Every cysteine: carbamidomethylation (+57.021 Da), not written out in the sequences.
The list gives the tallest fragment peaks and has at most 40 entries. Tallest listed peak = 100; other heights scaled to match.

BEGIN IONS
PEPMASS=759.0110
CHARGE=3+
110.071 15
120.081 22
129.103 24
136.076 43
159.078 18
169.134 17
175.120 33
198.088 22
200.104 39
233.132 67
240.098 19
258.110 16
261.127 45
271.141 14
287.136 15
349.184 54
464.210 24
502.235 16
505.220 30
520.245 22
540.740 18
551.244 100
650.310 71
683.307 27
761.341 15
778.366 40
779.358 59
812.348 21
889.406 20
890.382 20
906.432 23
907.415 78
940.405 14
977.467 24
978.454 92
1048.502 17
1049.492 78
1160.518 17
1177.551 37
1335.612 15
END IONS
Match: M(ox)LSTAYEQSAQAAQQ(deam)VSDSSR - tentative; or M(ox)LSTAYEQSAQAAQ(deam)QVSDSSR - tentative
Positional isomers that this scan does not fully resolve.
From protein: Laminin subunit beta-3 (LAMB3, Q13751)
Organism: Homo sapiens
Peaks accounted for under the best match: 175.120 [y1], 349.184 [y3], 464.210 [y4], 551.244 [y5], 650.310 [y6], 779.358 [y7], 907.415 [y8], 978.454 [y9], 1049.492 [y10], 1177.551 [y11], 1335.612 [y13], 261.127 [b2], 520.245 [b5], 683.307 [b6], 812.348 [b7], 940.405 [b8], 761.341 [y7-H2O], 889.406 [y8-H2O], 890.382 [y8-NH3], 1160.518 [y11-NH3], 502.235 [b5-H2O], 233.132 [a2], 159.078 [internal SA], 200.104 [internal AQ], 240.098 [internal EQ-H2O], 258.110 [internal EQ], 271.141 [internal AQA], 287.136 [internal QSA], 136.076 [Y immonium]

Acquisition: The sample was obtained from Homo sapiens. Experimental condition: material: integrin adhesion complexes from keratinocytes; time: 72 h culture; extract: DTBP-crosslinked integrin adhesion complex isolation, in-gel trypsin digestion. The proteins were cleaved with trypsin. The instrument in this experiment was Q Exactive HF.